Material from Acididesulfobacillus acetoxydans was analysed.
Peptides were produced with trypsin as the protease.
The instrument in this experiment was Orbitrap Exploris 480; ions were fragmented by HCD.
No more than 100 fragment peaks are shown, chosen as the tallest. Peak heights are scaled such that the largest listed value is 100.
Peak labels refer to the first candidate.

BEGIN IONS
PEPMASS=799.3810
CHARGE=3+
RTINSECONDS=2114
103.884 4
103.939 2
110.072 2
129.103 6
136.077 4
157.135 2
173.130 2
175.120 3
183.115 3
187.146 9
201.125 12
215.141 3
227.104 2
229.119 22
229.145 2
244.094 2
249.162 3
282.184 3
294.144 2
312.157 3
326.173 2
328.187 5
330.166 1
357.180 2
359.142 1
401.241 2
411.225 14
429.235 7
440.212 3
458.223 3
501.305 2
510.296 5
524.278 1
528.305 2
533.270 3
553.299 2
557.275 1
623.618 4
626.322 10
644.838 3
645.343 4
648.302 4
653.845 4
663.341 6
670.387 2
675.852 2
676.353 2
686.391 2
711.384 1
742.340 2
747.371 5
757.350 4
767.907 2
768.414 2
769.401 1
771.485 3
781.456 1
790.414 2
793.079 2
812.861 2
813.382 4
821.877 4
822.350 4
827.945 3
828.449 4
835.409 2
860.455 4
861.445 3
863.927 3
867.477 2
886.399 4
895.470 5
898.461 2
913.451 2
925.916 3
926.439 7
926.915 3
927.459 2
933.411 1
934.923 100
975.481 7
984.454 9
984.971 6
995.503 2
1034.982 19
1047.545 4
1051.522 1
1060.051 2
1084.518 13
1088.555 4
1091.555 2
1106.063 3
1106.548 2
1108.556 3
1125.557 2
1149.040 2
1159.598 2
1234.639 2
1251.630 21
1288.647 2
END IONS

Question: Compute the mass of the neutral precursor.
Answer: It comes to 2395.121 Da, via (m/z − 1.00728) × 3.

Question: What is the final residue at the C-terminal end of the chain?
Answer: Arginine (R).

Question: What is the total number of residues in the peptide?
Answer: 21 residues in total.

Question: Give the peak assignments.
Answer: {"y(1) +R": 175.120, "y(5)": 663.341, "y(9)": 1047.545, "y(9)^2": 524.278, "y(13)^2": 757.350, "y(14)^2 +E": 821.877, "y(15)^2 +E": 886.399, "y(16)^2 +P": 934.923, "y(17)^2 +V": 984.454, "y(18)^2 +T": 1034.982, "y(19)^2 +V": 1084.518, "y(20)^2 +E": 1149.040, "b(2) +VE": 229.119, "b(3) +V": 328.187, "b(4) +T": 429.235, "b(5) +V": 528.305, "y(14)-H2O^2": 812.861, "y(16)-H2O^2": 925.916, "b(4)-H2O": 411.225, "b(5)-H2O": 510.296, "a(2)": 201.125, "a(4)": 401.241, "internal PE": 227.104, "internal EVT-H2O": 312.157, "internal VPE": 326.173, "internal EVT": 330.166, "immonium Y": 136.077}

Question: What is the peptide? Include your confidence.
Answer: VEVTVPEEYMGDVIGDMNSRR
Certainty: 0.99
Further peaks fit a co-eluting peptide: YISDRFLPDKAIDLVDEAASR [z=3] - y(5) 533.270, y(6) 648.302, y(7) 747.371, y(8) 860.455, b(7) 895.470, y(9) 975.481, y(11) 1159.598